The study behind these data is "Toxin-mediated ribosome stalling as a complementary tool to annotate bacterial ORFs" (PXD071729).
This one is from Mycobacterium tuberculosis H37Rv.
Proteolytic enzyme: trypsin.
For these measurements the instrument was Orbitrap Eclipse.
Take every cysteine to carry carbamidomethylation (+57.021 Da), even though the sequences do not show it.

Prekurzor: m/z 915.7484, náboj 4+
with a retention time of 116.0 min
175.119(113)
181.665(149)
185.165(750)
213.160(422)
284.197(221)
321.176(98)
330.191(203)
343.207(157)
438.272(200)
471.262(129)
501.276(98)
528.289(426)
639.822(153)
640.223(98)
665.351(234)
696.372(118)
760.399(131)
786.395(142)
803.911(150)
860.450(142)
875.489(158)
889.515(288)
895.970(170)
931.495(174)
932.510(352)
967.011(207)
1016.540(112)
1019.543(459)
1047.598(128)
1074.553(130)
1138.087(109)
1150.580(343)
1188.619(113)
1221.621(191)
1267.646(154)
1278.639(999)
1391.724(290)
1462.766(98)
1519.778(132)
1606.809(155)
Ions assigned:
438.27	y4
640.22	b7-H2O
889.52	y9
Putative peptide: [Gln->pyro-Glu]-QSEEGSGIILSAEGLILTNNHVIAAAAKPPLGSPPPK
Confidence: possible, 60%
Next best: something unlisted [possible, 40%]
Neutral mass: 3658.964 Da
Apparently also in the isolation window: VIASTGADVAAALSGAIGAMSGPLHGGAPAR (3+), giving y1 175.12, b2 213.16, b3 284.20, y3 343.21, y6 528.29, y7 665.35, y9 875.49, y10 932.51, y11 1019.54, y12 1150.58, y13 1221.62, y14 1278.64, y15 1391.72, y16 1462.77, y17 1519.78, y18 1606.81